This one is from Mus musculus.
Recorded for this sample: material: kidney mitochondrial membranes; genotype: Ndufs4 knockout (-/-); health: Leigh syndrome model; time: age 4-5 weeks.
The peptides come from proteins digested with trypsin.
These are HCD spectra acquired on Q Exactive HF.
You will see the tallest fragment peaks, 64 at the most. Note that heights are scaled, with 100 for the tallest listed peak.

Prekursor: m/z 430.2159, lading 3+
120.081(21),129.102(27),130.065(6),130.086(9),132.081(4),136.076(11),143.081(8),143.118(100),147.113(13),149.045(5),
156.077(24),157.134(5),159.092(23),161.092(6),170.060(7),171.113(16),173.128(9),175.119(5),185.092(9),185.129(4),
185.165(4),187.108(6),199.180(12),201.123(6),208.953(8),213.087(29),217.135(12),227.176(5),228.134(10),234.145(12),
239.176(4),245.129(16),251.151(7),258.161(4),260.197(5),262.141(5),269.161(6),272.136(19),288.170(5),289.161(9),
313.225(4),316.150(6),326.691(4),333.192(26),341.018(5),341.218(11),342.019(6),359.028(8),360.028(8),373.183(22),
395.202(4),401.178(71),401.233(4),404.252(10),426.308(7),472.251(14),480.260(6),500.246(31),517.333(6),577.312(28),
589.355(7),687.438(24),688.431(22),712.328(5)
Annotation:
401.178 → b3
500.246 → b4
577.312 → y4
129.102 → y1-18
333.192 → y2
159.092 → W immonium
373.183 → a3
120.081 → F immonium
272.136 → b2
472.251 → a4
147.113 → y1
289.161 → y4^2
130.086 → y1-17
480.260 → y3
712.328 → b6
395.202 → y6^2
ID: RDEVPDPFWK, probability 99%
Chemical formula: C60H85N15O17 | Error: +0.8 ppm | Matched intensity: 39% | Cleavages seen: 7 of 9 | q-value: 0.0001 | Order taken from the database: R1-D2, P5-D6